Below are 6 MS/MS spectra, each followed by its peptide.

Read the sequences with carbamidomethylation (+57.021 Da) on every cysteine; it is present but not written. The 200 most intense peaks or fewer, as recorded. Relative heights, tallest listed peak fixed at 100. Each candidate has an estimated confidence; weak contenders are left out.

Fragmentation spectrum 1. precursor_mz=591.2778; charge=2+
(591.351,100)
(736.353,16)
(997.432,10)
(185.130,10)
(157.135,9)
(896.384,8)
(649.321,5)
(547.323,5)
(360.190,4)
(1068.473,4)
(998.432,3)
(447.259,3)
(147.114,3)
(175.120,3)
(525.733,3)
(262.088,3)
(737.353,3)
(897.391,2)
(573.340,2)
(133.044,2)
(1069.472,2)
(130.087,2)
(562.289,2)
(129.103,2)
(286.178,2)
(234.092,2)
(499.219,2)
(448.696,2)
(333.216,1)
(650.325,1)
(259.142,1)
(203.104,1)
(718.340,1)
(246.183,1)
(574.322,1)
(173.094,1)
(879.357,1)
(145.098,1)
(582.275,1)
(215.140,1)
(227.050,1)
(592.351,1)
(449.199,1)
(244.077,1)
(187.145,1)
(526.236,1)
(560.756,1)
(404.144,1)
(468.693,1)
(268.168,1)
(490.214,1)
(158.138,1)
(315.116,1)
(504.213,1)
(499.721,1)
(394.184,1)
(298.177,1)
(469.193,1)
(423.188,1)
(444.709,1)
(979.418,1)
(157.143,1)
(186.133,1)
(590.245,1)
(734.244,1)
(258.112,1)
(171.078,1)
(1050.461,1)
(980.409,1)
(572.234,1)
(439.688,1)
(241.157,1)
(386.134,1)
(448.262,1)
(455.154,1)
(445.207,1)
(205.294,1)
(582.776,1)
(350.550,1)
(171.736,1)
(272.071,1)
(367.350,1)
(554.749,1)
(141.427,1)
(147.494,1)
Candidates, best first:
#1 LATCSSDNSVK 99%
Modified residues: only the fixed ones | Precursor error: +1.4 ppm
Explained peaks: y1-H2O+ = 129.10 | y1-NH3+ = 130.09 | immonium C(cam) = 133.04 | int AT-CO = 145.10 | y1+ = 147.11 | a2+ = 157.14 | a2+ iso1 = 158.14 | int AT = 173.09 | b2+ = 185.13 | b2+ iso1 = 186.13 | int TC-CO = 234.09 | int TC-H2O = 244.08 | y2+ = 246.18 | int TC = 262.09 | b3-H2O+ = 268.17 | b3+ = 286.18 | y3+ = 333.22 | int SSDN = 404.14 | y8-H2O++ = 439.69 | y4+ = 447.26 | y4+ iso1 = 448.26 | y8++ = 448.70 | y8++ iso1 = 449.20 | y9-H2O++ = 490.21 | y9++ = 499.22 | y9++ iso1 = 499.72 | y10-H2O++ = 525.73 | y10-H2O++ iso1 = 526.24 | y5+ = 562.29 | p-H2O++ = 582.28 | p-H2O++ iso1 = 582.78 | y6+ = 649.32 | y6+ iso1 = 650.33 | y7-H2O+ = 718.34 | y7+ = 736.35 | y7+ iso1 = 737.35 | y8-NH3+ = 879.36 | y8+ = 896.38 | y8+ iso1 = 897.39 | y9-H2O+ = 979.42 | y9-NH3+ = 980.41 | y9+ = 997.43 | y9+ iso1 = 998.43 | y10-H2O+ = 1050.46 | y10+ = 1068.47 | y10+ iso1 = 1069.47

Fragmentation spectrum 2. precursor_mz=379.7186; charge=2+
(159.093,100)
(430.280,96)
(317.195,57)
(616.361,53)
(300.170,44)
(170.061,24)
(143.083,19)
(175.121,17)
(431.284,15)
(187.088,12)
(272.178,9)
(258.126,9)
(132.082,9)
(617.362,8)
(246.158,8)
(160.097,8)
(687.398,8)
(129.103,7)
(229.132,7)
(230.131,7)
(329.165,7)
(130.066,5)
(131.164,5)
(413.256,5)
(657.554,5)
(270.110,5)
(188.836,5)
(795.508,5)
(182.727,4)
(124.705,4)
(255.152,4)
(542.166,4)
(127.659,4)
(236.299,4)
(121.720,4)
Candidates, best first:
#1 AAWLAAR 99%
Modified residues: none | Precursor error: -1.1 ppm
Explained peaks: b2+ = 143.08 | immonium W = 159.09 | immonium W iso1 = 160.10 | y1+ = 175.12 | y2-NH3+ = 229.13 | int AW-CO = 230.13 | y2+ = 246.16 | int AW = 258.13 | y3-NH3+ = 300.17 | y3+ = 317.20 | b3+ = 329.17 | y4-NH3+ = 413.26 | y4+ = 430.28 | y4+ iso1 = 431.28 | y5+ = 616.36 | y5+ iso1 = 617.36 | y6+ = 687.40

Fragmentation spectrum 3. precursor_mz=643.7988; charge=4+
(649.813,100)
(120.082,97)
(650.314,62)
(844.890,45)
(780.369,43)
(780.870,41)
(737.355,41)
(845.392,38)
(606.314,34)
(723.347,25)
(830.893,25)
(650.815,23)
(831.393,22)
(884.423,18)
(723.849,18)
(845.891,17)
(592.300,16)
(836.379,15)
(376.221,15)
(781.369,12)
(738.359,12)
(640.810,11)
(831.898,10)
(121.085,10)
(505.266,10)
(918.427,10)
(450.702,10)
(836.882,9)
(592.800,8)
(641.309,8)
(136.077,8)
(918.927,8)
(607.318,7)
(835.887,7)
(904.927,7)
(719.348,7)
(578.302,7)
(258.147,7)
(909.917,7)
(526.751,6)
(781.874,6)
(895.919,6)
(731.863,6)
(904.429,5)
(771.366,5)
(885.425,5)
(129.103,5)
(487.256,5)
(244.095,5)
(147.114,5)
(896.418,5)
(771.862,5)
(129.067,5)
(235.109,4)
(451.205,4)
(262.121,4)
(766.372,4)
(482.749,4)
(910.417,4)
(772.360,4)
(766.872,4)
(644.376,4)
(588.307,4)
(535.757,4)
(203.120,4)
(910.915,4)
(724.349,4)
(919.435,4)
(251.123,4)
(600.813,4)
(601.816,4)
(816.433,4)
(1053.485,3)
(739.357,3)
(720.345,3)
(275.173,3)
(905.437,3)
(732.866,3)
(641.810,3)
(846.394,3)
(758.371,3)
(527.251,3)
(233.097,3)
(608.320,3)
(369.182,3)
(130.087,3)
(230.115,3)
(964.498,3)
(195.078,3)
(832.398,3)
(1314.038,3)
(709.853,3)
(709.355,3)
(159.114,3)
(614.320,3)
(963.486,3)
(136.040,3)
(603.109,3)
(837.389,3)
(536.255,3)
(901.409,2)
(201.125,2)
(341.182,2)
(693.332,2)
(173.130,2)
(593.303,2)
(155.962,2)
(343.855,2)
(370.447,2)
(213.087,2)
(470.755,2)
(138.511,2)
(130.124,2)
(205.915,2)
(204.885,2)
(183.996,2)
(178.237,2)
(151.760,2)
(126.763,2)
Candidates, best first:
#1 ENDRNRDGLIDFNEFMTETQK 99%
Modified residues: none | Precursor error: +0.0 ppm
Explained peaks: immonium F = 120.08 | immonium F iso1 = 121.09 | y1-H2O+ = 129.10 | y1-NH3+ = 130.09 | y1+ = 147.11 | int TQ = 230.12 | int MT = 233.10 | b2+ = 244.10 | y2-NH3+ = 258.15 | int FN = 262.12 | y2+ = 275.17 | y6++ = 369.18 | y3+ = 376.22 | b7++ = 450.70 | b7++ iso1 = 451.21 | y4-H2O+ = 487.26 | y4+ = 505.27 | b9-H2O++ = 526.75 | b9-H2O++ iso1 = 527.25 | b9++ = 535.76 | b9++ iso1 = 536.26 | y5-H2O+ = 588.31 | b10++ = 592.30 | b10++ iso1 = 592.80 | b10++ iso2 = 593.30 | y5+ = 606.31 | y5+ iso1 = 607.32 | y5+ iso2 = 608.32 | b11-H2O++ = 640.81 | b11-H2O++ iso1 = 641.31 | b11-H2O++ iso2 = 641.81 | b11++ = 649.81 | b11++ iso1 = 650.31 | b11++ iso2 = 650.82 | y6-H2O+ = 719.35 | y6-H2O+ iso1 = 720.35 | b12++ = 723.35 | b12++ iso1 = 723.85 | b12++ iso2 = 724.35 | y6+ = 737.36 | y6+ iso1 = 738.36 | y6+ iso2 = 739.36 | b13-H2O++ = 771.37 | b13-H2O++ iso1 = 771.86 | b13-H2O++ iso2 = 772.36 | b13++ = 780.37 | b13++ iso1 = 780.87 | b13++ iso2 = 781.37 | b13++ iso3 = 781.87 | b14-H2O++ = 835.89 | b14-NH3++ = 836.38 | b14-NH3++ iso1 = 836.88 | b14-NH3++ iso2 = 837.39 | b14++ = 844.89 | b14++ iso1 = 845.39 | b14++ iso2 = 845.89 | b14++ iso3 = 846.39 | y7+ = 884.42 | y7+ iso1 = 885.43 | b15-NH3++ = 909.92 | b15-NH3++ iso1 = 910.42 | b15-NH3++ iso2 = 910.92 | b15++ = 918.43 | b15++ iso1 = 918.93 | b15++ iso2 = 919.44 | b9-NH3+ = 1053.49

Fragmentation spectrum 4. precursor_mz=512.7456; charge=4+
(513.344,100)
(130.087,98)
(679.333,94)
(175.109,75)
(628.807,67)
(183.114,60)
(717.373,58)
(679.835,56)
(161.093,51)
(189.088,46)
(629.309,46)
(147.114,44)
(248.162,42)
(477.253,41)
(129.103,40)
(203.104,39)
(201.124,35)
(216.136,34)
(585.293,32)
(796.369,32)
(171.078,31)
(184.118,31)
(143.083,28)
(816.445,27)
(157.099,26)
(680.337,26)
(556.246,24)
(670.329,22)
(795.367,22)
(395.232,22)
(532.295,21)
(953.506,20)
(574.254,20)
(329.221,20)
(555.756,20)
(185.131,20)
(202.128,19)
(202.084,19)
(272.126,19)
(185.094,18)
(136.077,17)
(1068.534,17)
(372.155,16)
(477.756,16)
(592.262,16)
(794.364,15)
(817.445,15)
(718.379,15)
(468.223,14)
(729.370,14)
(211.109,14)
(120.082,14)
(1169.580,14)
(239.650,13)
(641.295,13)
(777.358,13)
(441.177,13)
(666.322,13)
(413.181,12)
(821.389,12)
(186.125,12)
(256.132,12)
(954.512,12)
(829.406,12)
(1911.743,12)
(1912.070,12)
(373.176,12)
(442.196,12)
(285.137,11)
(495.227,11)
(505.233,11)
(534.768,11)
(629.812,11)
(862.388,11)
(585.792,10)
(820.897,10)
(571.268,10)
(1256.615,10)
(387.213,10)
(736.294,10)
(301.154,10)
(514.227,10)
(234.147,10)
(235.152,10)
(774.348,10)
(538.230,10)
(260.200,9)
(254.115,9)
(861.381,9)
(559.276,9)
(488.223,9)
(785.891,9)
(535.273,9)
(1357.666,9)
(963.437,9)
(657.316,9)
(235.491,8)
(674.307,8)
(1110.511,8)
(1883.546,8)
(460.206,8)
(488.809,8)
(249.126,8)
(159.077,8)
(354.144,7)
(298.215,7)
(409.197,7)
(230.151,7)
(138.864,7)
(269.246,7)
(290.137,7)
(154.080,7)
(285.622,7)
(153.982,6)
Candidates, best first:
#1 TTSTSNVTSTDHVGQHFTK 99%
Modified residues: none | Precursor error: -3.6 ppm
Explained peaks: immonium F = 120.08 | y1-H2O+ = 129.10 | y1-NH3+ = 130.09 | y1+ = 147.11 | int VG = 157.10 | int TS-CO = 161.09 | int TS-H2O = 171.08 | a2+ = 175.11 | int VT-H2O = 183.11 | b2-H2O+ = 185.09 | int TS = 189.09 | int VT = 201.12 | int SN = 202.08 | b2+ = 203.10 | y2-H2O+ = 230.15 | y2+ = 248.16 | int FT = 249.13 | b3-H2O+ = 272.13 | int HF = 285.14 | b3+ = 290.14 | int SNV = 301.15 | int TDH = 354.14 | b4-H2O+ = 373.18 | y3+ = 395.23 | int STDH = 441.18 | b5-H2O+ = 460.21 | y8++ = 477.25 | y8++ iso1 = 477.76 | y4+ = 532.30 | y9++ = 534.77 | y9++ iso1 = 535.27 | b6-H2O+ = 574.25 | y10++ = 585.29 | y10++ iso1 = 585.79 | b6+ = 592.26 | y11++ = 628.81 | y11++ iso1 = 629.31 | y11++ iso2 = 629.81 | b13-H2O++ = 657.32 | y12-H2O++ = 670.33 | b7-NH3+ = 674.31 | y12++ = 679.33 | y12++ iso1 = 679.84 | y12++ iso2 = 680.34 | y6+ = 717.37 | y6+ iso1 = 718.38 | y14++ = 785.89 | y7+ = 816.45 | y7+ iso1 = 817.45 | y15-NH3++ = 820.90 | y15++ = 829.41 | b9-NH3+ = 862.39 | y8+ = 953.51 | y8+ iso1 = 954.51 | b10-NH3+ = 963.44 | y9+ = 1068.53 | y10+ = 1169.58 | y11+ = 1256.62 | y12+ = 1357.67

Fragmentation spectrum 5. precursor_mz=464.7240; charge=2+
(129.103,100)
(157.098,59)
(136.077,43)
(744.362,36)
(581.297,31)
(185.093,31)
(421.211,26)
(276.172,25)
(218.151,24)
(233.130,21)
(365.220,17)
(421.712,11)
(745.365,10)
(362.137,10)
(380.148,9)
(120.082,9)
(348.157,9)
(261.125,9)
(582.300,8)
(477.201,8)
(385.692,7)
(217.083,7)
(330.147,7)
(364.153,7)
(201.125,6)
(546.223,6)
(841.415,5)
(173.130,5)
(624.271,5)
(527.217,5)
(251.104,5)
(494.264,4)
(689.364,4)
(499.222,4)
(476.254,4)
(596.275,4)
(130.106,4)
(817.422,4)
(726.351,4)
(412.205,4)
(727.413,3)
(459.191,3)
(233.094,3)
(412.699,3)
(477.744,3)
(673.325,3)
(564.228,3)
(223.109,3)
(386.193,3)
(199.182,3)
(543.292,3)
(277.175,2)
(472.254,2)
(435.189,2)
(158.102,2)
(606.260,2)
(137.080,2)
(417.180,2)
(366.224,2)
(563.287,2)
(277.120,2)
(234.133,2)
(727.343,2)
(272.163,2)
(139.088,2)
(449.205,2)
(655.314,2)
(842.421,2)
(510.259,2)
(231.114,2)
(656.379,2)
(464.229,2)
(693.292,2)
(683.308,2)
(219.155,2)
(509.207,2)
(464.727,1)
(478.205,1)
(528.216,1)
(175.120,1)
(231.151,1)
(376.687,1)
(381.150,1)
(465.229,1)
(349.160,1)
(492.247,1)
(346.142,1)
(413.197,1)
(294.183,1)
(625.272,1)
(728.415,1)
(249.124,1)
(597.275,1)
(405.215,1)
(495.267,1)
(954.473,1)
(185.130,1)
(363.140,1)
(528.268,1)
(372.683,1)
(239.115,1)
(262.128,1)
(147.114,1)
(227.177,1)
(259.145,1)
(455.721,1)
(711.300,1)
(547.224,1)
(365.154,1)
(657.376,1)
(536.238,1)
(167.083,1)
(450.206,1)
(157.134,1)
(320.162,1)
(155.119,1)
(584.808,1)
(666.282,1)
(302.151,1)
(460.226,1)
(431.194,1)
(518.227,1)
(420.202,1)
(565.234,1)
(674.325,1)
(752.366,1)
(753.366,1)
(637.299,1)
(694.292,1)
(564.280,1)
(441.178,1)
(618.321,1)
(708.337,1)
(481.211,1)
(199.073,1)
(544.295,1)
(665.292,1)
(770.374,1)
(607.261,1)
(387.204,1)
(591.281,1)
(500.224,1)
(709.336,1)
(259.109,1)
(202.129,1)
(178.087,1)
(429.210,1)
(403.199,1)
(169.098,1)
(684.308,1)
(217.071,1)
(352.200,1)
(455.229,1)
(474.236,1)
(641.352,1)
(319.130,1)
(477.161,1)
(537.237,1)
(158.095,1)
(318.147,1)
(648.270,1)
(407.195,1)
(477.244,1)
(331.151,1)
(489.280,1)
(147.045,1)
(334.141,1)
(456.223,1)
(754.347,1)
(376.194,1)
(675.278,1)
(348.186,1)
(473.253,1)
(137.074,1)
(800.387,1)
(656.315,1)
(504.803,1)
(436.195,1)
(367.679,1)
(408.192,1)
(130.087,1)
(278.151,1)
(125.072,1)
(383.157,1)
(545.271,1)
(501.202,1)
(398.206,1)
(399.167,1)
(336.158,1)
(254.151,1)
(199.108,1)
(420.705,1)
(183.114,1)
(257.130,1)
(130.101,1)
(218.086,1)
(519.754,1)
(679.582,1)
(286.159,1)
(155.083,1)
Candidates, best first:
#1 SPYSEFKA 99%
Modified residues: none | Precursor error: -0.4 ppm
Explained peaks: immonium F = 120.08 | immonium Y = 136.08 | immonium Y iso1 = 137.08 | a2+ = 157.10 | a2+ iso1 = 158.10 | b2-H2O+ = 167.08 | b2+ = 185.09 | int SE-H2O = 199.07 | y2-NH3+ = 201.13 | y2-NH3+ iso1 = 202.13 | int SE = 217.08 | int SE iso1 = 218.09 | y2+ = 218.15 | y2+ iso1 = 219.16 | int YS-CO = 223.11 | int YS-H2O = 233.09 | int PY-CO = 233.13 | int PY-CO iso1 = 234.13 | int EF-CO = 249.12 | int YS = 251.10 | int EF-H2O = 259.11 | int PY = 261.13 | int PY iso1 = 262.13 | int FK = 276.17 | int EF = 277.12 | int FK iso1 = 277.18 | a3+ = 320.16 | b3-H2O+ = 330.15 | b3-H2O+ iso1 = 331.15 | int SEF-H2O = 346.14 | b3+ = 348.16 | b3+ iso1 = 349.16 | int YSE-H2O = 362.14 | int YSE-H2O iso1 = 363.14 | int SEF = 364.15 | int SEF iso1 = 365.15 | y3+ = 365.22 | y3+ iso1 = 366.22 | y6++ = 372.68 | int YSE = 380.15 | int YSE iso1 = 381.15 | int EFK-H2O = 387.20 | int EFK = 405.22 | a4+ = 407.20 | y7-H2O++ = 412.21 | y7-NH3++ = 412.70 | y7-NH3++ iso1 = 413.20 | b4-H2O+ = 417.18 | b7++ = 420.20 | b7++ iso1 = 420.71 | y7++ = 421.21 | y7++ iso1 = 421.71 | b4+ = 435.19 | b4+ iso1 = 436.20 | p-H2O++ = 455.72 | p-H2O++ iso1 = 456.22 | p++ = 464.73 | p++ iso1 = 465.23 | y4-H2O+ = 476.25 | int PYSE = 477.20 | int PYSE iso1 = 478.21 | int SEFK = 492.25 | y4+ = 494.26 | y4+ iso1 = 495.27 | int YSEF = 527.22 | int YSEF iso1 = 528.22 | a5+ = 536.24 | a5+ iso1 = 537.24 | b5-H2O+ = 546.22 | b5-H2O+ iso1 = 547.22 | y5-H2O+ = 563.29 | b5+ = 564.23 | b5+ iso1 = 565.23 | y5+ = 581.30 | y5+ iso1 = 582.30 | int PYSEF = 624.27 | int PYSEF iso1 = 625.27 | a6+ = 683.31 | a6+ iso1 = 684.31 | b6-H2O+ = 693.29 | b6-H2O+ iso1 = 694.29 | b6+ = 711.30 | y6-H2O+ = 726.35 | y6+ = 744.36 | y6+ iso1 = 745.37 | int PYSEFK = 752.37 | int PYSEFK iso1 = 753.37 | y7+ = 841.42 | y7+ iso1 = 842.42

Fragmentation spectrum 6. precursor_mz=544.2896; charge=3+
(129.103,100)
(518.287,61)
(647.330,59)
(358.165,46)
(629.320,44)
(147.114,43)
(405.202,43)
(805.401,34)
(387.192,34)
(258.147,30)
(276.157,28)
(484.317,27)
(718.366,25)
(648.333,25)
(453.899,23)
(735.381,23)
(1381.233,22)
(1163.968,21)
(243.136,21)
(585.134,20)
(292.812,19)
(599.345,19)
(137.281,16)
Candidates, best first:
#1 IKLEDLNSAEIEEK 99%
Modified residues: none | Precursor error: +0.5 ppm
Explained peaks: y1-H2O+ = 129.10 | y1+ = 147.11 | int LE = 243.14 | y2-H2O+ = 258.15 | y2+ = 276.16 | int LED = 358.17 | y3-H2O+ = 387.19 | y3+ = 405.20 | b4+ = 484.32 | y4+ = 518.29 | b5+ = 599.35 | y5-H2O+ = 629.32 | y5+ = 647.33 | y5+ iso1 = 648.33 | y6+ = 718.37 | y7+ = 805.40

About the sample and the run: The biological material was derived from Trichoplusia ni. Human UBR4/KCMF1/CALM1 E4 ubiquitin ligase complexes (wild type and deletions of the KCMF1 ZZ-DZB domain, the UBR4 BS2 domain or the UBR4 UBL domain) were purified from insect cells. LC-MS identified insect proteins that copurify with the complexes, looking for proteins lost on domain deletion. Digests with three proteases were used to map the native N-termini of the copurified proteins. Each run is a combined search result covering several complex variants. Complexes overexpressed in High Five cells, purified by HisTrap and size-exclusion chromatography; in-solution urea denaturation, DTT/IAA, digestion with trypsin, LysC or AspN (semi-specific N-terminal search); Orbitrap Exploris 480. Sample details: strain: High Five cells; material: purified recombinant human UBR4/KCMF1/CALM1 complex with copurified insect proteins; extract: HisTrap affinity and size-exclusion purification. Digestion was done with trypsin. Tandem mass spectra were obtained on Orbitrap Exploris 480 by means of HCD fragmentation.